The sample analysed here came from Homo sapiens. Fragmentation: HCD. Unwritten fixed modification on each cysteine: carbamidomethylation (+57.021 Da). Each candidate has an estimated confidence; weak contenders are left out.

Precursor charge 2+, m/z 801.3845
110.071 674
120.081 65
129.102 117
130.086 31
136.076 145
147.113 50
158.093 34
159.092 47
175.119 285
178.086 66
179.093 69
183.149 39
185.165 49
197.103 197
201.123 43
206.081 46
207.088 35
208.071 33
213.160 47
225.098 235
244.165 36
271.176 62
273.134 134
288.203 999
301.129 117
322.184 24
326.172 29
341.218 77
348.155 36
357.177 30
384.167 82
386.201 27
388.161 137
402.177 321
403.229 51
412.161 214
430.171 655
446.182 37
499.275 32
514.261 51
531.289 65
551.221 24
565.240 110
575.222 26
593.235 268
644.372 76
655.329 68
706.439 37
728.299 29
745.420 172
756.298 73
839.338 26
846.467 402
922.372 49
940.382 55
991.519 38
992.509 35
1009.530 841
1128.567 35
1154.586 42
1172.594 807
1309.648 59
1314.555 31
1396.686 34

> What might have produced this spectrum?
#1 (ac)-YSHYYTTIQDLR | 0.99

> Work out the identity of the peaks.
288.203 y(2), 1009.530 y(8), 1172.594 y(9), 110.071 H immonium, 430.171 b(3), 846.467 y(7), 402.177 a(3), 175.119 y(1), 593.235 b(4), 225.098 internal-SH, 412.161 b(3)-H2O, 197.103 internal-SH-CO, 745.420 y(6), 136.076 Y immonium, 388.161 internal-SHY, 273.134 internal-HY-CO, 301.129 internal-HY, 565.240 a(4), 644.372 y(5), 756.298 b(5), 655.329 y(10)²⁺, 178.086 a(1), 531.289 y(4), 271.176 y(2)-NH3, 1309.648 y(10), 940.382 b(7)-H2O, 403.229 y(3), 514.261 y(4)-NH3, 206.081 b(1), 1154.586 y(9)-H2O, 991.519 y(8)-H2O, 207.088 internal-SH-H2O, 992.509 y(8)-NH3, 1396.686 y(11), 158.093 y(1)-NH3, 1314.555 b(10), 357.177 internal-IQD, 728.299 a(5), 386.201 y(3)-NH3, 575.222 b(4)-H2O, 839.338 b(6)-H2O, 551.221 internal-SHYY

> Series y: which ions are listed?
y1, y2, y3, y4, y5, y6, y7, y8, y9, y10 and y11.

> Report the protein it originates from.
Keratin, type I cytoskeletal 19 (KRT19, P08727), residues 127 to 138.

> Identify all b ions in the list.
b1, b3, b4, b5 and b10.